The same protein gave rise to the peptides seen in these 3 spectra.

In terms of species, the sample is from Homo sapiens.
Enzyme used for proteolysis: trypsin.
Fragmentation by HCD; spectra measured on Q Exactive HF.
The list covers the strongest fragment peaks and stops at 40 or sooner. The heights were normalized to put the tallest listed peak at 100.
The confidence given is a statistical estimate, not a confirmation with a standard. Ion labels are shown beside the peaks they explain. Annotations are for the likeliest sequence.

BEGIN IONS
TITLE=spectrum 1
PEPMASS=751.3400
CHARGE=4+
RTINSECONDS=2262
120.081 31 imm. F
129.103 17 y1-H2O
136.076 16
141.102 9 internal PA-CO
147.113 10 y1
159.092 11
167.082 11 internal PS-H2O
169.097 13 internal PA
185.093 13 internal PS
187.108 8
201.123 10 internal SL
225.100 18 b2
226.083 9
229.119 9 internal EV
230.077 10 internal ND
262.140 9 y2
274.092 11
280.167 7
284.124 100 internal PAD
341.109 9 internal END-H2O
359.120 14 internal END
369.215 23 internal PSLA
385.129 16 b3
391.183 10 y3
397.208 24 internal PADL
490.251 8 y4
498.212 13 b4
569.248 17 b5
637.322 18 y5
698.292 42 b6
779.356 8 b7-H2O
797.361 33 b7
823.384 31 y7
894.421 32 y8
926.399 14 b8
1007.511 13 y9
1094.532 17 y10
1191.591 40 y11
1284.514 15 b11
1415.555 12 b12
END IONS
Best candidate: SHC[Carbamidomethyl]IAEVENDEMPADLPSLAADFVES[Formyl]K - highly likely

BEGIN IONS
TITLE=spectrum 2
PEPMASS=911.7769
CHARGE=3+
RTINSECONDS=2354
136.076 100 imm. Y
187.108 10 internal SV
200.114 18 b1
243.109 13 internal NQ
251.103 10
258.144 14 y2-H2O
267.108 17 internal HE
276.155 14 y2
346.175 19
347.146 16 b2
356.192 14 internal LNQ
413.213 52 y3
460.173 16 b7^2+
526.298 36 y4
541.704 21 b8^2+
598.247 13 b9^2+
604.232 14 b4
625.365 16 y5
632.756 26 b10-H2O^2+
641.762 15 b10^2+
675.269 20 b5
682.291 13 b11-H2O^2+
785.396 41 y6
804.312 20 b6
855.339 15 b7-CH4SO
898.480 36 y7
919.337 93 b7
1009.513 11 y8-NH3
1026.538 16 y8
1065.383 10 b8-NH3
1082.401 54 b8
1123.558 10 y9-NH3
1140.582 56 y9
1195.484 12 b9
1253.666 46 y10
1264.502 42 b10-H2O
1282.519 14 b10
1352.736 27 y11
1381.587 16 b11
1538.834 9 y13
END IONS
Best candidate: [Carbamyl]-RM[Oxidation]PC[Carbamidomethyl]AEDYLSVVLNQLC[Carbamidomethyl]VLHEK - highly likely

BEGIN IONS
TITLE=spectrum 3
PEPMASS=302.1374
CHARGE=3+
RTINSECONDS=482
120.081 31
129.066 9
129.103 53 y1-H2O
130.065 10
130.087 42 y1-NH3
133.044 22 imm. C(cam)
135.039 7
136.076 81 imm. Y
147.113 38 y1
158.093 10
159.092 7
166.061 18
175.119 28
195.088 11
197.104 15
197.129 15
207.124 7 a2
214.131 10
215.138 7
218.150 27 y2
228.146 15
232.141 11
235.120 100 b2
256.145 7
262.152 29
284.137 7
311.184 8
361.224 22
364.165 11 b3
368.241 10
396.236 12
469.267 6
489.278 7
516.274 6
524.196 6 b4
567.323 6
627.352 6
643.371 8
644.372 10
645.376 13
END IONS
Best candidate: PHEC[Carbamidomethyl]YAK - almost certain

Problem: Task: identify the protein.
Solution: Albumin (ALB, P02768).

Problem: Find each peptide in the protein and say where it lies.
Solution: SHCIAEVENDEMPADLPSLAADFVESK (311-337), PHECYAK (390-396), RMPCAEDYLSVVLNQLCVLHEK (469-490).

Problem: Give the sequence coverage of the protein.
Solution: 56 of 609 amino acid residues (9%).